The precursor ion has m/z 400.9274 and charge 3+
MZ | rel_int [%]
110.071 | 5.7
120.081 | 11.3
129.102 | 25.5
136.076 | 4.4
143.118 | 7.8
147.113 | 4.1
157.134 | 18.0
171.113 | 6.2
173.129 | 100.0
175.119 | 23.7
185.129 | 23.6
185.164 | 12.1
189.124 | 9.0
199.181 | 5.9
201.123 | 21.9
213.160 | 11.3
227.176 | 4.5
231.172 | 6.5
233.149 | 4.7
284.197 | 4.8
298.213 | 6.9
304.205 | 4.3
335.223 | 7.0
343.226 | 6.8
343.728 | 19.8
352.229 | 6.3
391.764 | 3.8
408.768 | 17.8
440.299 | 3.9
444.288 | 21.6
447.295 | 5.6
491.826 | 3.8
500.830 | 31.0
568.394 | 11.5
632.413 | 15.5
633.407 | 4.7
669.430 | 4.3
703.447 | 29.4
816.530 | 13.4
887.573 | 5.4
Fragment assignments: 147.113 [y1 +K], 447.295 [y4 +AKT], 632.413 [y6 +GK], 703.447 [y7 +A], 352.229 [y7++], 816.530 [y8 +L], 408.768 [y8++], 887.573 [y9 +A], 444.288 [y9++], 500.830 [y10++ +L], 201.123 [b2 +SL], 129.102 [y1-H2O], 343.226 [y7-H2O++], 491.826 [y10-H2O++], 173.129 [a2], 157.134 [internal-LA-CO], 185.129 [internal-LA], 199.181 [internal-LL-CO], 227.176 [internal-LL], 298.213 [internal-LLA]
Peptide candidates: {"SLLALAGKAKTK": "confident, 99%"}
Modifications: none
Bond coverage: 7 of 11
Protein match: Calponin-2 (CNN2, Q99439)
Species: Homo sapiens

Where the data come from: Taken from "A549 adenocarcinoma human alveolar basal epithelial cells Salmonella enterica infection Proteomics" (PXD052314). Species in the dataset: Escherichia coli and Homo sapiens. The sample: strain: A549; material: cells. No protease digestion was performed before the peptides were measured. The instrument in this experiment was Orbitrap Exploris 480; ions were fragmented by HCD.